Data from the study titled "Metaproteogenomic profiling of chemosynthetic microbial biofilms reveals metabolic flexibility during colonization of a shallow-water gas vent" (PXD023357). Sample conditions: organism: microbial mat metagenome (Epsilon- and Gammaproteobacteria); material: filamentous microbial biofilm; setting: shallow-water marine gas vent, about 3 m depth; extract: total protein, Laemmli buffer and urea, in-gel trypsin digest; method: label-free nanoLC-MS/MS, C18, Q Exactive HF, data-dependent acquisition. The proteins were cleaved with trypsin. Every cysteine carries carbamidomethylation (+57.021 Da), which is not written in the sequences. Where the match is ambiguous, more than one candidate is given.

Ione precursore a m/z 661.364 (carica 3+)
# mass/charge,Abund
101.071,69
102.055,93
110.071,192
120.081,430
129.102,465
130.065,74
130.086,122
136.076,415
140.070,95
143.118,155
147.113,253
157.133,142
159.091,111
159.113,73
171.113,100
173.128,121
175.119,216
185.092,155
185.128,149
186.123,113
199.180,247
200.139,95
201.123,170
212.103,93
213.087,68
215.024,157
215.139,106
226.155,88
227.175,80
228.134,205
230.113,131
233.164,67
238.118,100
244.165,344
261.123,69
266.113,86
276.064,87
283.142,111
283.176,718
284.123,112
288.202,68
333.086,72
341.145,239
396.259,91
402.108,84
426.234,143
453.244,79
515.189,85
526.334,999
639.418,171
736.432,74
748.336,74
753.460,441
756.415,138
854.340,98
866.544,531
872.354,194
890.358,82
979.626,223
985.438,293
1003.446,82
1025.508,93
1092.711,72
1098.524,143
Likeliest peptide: QTAGICDGSLIINLPGKPK
Probability correct: 99%
Molecular formula: C86H148N24O27S
Calculated mass: 1981.0666 Da
Explained intensity: 70%
Neutral mass: 1981.070 Da
Fragment ions: 101.071 is a1, 129.102 is y1-H2O, 130.086 is y1-NH3, 143.118 is int(GI-CO), 147.113 is y1, 171.113 is int(GI), 173.128 is int(SL-CO), 186.123 is int(GK), 199.180 is int(LI-CO), 200.139 is int(IN-CO), 201.123 is int(SL), 212.103 is b2-H2O, 213.087 is b2-NH3, 226.155 is y2-H2O, 227.175 is int(LI), 228.134 is int(IN), 230.113 is b2, 244.165 is y2, 276.064 is int(CD), 283.142 is b3-H2O, 283.176 is int(PGK), 284.123 is b3-NH3, 333.086 is int(CDG), 341.145 is b4-NH3, 396.259 is int(LPGK), 453.244 is b5-H2O, 526.334 is y5, 639.418 is y6, 736.432 is y7-NH3, 753.460 is y7, 756.415 is y14++, 866.544 is y8, 872.354 is b9-H2O, 890.358 is b9, 979.626 is y9, 985.438 is b10-H2O, 1003.446 is b10, 1092.711 is y10, 1098.524 is b11-H2O